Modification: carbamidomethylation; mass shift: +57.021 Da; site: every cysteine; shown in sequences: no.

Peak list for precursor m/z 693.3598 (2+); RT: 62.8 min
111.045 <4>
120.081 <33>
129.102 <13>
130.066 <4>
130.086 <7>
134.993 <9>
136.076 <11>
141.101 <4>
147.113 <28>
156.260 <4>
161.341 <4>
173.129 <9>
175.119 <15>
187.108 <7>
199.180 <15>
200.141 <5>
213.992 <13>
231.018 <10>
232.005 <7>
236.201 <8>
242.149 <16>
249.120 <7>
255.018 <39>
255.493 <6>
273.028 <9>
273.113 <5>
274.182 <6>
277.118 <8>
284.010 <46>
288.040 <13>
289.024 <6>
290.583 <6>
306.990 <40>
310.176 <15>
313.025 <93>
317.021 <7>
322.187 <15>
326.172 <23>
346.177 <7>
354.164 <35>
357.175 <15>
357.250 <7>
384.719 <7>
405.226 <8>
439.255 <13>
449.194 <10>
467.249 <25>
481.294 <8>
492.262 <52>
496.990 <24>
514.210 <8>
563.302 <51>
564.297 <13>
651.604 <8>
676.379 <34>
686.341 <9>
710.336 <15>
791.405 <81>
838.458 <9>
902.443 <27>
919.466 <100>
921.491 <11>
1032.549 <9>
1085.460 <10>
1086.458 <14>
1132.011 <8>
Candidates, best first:
  [Gln->pyro-Glu]-QEIIQDLASMVR, probability 99%
Matched intensity: 44%
Bond coverage: 9 of 11
Precursor neutral mass: 1384.705 Da
Marked peaks:
175.119 y1
242.149 internal IQ
274.182 y2
326.172 a3
354.164 b3
357.175 internal IQD
405.226 y3
439.255 a4
467.249 b4
492.262 y4
563.302 y5
676.379 y6
710.336 b6
791.405 y7
902.443 y8-17
919.466 y8
1032.549 y9

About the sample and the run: In terms of species, the sample is from Homo sapiens. Proteins were digested with trypsin. Peptide fragmentation: HCD.